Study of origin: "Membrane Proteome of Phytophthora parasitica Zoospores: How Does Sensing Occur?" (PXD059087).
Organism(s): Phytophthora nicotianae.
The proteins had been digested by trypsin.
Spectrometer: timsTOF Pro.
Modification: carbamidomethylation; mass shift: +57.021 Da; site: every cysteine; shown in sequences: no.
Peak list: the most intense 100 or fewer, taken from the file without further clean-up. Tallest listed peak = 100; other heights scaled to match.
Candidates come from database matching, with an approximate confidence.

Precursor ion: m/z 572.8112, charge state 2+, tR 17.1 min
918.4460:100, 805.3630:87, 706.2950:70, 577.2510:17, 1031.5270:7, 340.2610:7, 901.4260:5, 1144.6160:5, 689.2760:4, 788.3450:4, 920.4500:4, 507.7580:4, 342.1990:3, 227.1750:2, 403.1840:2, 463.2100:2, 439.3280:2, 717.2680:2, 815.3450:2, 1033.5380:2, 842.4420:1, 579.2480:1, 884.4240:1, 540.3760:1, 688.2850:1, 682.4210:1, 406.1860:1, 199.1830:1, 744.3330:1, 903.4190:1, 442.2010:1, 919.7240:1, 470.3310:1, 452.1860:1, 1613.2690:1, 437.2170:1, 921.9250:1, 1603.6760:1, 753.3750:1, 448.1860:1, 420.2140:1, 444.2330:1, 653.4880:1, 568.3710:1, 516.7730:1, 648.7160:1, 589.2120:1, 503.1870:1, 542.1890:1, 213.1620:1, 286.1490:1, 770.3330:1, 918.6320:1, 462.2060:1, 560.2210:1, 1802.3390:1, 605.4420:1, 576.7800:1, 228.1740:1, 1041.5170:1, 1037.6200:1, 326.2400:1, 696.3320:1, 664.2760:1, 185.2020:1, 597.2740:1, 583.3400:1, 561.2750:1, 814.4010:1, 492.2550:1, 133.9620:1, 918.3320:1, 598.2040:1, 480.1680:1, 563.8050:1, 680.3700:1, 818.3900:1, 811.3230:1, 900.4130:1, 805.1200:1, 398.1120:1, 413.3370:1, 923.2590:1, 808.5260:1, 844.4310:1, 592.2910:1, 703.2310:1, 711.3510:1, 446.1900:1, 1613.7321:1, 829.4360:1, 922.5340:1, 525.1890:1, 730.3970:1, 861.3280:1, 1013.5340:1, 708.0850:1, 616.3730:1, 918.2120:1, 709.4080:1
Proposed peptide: LIIVENCQR (confidence 0.99)
PTMs: only the fixed ones | Elemental formula: C48H85N15O15S | Precursor mass error: +0.7 ppm | Share of listed intensity explained: 87% | Cleavages seen: 7 of 8 | Observed mass: 1143.608 Da
Fragment ions: y3 (463.21), y4 (577.25), y5 (706.30), y6 (805.36), y6^2 (403.18), y7 (918.45), y8 (1031.53), b2 (227.18), b3 (340.26), b4 (439.33), b5 (568.37), b6 (682.42), b7 (842.44), y2-17 (286.15), y4-17 (560.22), y5-18 (688.29), y5-17 (689.28), y6-17 (788.35), y7-17 (901.43), y8-17^2 (507.76), a2 (199.18), a5 (540.38), p-18^2 (563.81), p (1144.62), int(IV) (213.16)